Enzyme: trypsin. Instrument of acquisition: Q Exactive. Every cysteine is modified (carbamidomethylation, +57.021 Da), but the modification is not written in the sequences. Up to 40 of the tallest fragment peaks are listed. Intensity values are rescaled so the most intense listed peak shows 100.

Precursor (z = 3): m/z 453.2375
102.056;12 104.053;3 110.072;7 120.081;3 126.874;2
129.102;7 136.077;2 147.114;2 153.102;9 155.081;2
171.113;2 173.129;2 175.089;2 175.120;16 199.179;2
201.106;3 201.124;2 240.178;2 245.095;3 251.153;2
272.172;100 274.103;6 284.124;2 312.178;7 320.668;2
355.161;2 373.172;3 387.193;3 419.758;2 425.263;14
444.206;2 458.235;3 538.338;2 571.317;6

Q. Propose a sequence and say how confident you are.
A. ISDAVATELADPR (99%)

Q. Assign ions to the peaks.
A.
imm E: 102.056
int(AV): 171.113
a2: 173.129
y1: 175.120
b2: 201.124
y2: 272.172
int(SDA): 274.103
int(ADP): 284.124
int(SDAV): 373.172
b4: 387.193
y4: 458.235
y5: 571.317

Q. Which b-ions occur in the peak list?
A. b2 and b4.